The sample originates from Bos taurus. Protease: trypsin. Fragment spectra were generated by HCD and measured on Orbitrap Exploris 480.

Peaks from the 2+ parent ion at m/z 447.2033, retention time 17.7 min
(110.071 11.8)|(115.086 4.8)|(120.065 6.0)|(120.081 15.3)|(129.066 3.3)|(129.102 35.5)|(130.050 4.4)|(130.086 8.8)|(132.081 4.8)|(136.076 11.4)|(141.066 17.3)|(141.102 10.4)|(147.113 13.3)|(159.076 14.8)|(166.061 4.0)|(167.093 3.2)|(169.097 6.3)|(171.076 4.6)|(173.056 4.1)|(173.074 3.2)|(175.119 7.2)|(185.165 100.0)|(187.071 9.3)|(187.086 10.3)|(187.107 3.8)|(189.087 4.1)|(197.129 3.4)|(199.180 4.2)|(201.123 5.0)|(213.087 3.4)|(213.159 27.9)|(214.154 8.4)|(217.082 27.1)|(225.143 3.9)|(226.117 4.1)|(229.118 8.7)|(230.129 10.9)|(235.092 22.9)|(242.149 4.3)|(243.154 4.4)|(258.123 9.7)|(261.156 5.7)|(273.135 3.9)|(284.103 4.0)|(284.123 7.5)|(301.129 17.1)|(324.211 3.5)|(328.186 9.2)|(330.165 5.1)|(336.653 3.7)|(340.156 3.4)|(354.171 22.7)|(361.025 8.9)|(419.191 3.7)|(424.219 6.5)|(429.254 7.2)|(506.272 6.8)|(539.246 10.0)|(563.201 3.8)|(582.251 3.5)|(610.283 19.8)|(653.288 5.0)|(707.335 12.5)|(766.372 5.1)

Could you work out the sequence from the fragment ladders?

The precursor's neutral mass is 892.392 Da, given m/z 447.2033 and charge 2+.

The y series goes from the C-terminus, and its starting value is water plus a proton (19.018):
y1 147.113: +128.095 = K
y2 261.156: +114.043 = N
y3 424.219: +163.063 = Y
y4 539.246: +115.027 = D
y5 610.283: +71.037 = A
y6 707.335: +97.052 = P
From the last y ion to the intact peptide (MH+): 186.06 = a mass that would fit W, or A + D, or E + G

b-ion series, N-terminus onward, starting at 1.007 (a proton):
b? 187.071: +186.064 = a mass that would fit W, or A + D, or E + G
b? 284.123: +97.052 = P

Together the steps give {186.064}PADYNK, with each open stretch written as its mass.

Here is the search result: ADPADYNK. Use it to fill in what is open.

186.064 = AD (calculated 186.064)
Calculated mass 892.393 Da; observed 892.392 Da.

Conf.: very high, 99%
Annotated peaks: y1-H2O at 129.102, y1-NH3 at 130.086, imm. Y at 136.076, y1 at 147.113, a2 at 159.076, b2 at 187.071, y2 at 261.156, b3 at 284.123, y6²⁺ at 354.171, y3 at 424.219, y4 at 539.246, y5 at 610.283, y6 at 707.335